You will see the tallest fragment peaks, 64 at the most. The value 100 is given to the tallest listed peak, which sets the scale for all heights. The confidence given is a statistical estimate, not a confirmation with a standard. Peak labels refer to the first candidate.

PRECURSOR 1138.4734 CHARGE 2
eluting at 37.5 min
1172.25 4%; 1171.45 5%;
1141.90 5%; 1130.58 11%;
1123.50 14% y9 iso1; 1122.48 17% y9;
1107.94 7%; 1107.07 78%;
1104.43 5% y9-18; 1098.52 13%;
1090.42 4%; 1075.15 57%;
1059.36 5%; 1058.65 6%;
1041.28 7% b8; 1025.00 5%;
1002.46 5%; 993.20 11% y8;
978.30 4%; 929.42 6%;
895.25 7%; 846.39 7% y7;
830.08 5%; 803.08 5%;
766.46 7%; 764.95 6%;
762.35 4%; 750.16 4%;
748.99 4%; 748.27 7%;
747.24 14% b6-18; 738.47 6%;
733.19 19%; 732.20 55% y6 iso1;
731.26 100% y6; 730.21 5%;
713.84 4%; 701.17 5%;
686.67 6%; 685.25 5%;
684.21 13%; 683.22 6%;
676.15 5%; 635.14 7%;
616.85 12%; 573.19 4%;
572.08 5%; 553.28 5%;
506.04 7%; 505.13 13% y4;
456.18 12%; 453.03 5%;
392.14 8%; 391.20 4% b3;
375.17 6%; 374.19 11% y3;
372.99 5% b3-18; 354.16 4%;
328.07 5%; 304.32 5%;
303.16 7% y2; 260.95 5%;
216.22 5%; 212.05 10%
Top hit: KM(+15.99)DENMEFLEM(+15.99)DPEMAQR
Posterior probability: 60%
Alternatives: KMDENM(+15.99)EFLEM(+15.99)DPEMAQR - 35%
The peaks do not settle the modification site.
Organism: Bacillus subtilis

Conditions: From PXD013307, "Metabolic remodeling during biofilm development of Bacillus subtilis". The sample analysed here came from Bacillus subtilis subsp. subtilis NCIB 3610 = ATCC 6051 = DSM 10. Sample conditions: strain: NCIB 3610; material: pellicle biofilm cells; time: 32 h. The digestion used trypsin. The data were collected using HCD fragmentation. Fragment m/z values are accurate only to about 0.5.